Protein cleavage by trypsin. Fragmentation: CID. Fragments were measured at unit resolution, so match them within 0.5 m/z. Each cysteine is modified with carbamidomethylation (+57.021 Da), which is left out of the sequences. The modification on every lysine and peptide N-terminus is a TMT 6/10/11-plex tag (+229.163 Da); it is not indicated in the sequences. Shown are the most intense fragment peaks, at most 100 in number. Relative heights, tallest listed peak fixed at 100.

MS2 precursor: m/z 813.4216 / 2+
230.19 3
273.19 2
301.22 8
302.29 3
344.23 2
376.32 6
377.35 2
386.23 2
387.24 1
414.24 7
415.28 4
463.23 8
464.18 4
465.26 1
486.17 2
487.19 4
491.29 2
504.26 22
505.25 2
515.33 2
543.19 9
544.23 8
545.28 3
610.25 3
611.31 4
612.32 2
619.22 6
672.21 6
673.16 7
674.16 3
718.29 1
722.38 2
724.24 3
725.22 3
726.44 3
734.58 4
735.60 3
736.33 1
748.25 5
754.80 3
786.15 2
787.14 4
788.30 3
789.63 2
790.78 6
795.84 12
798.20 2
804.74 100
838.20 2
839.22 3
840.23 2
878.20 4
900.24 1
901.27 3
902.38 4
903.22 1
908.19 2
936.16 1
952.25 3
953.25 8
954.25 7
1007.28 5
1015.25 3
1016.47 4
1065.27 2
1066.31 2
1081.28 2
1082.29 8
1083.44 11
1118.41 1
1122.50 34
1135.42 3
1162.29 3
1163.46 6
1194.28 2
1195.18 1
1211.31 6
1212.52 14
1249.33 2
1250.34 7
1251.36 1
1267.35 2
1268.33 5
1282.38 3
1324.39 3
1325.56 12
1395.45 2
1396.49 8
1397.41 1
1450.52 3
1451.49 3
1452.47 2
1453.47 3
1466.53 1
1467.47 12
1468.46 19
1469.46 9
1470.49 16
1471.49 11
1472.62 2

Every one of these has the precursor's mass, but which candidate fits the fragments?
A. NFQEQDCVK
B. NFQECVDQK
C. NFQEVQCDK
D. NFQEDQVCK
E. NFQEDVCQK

Answer: B
A count of matched b and y ions gives 11 for A, 14 for B, 11 for C, 11 for D and 12 for E.

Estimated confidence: 0.99
Ion assignments: 344.23 = b1, 376.32 = y1, 463.23 = a2, 487.19 = y2-NH3, 491.29 = b2, 504.26 = y2, 505.25 = y2 iso1, 748.25 = b4, 804.74 = precursor-H2O++, 1122.50 = b7, 1135.42 = y7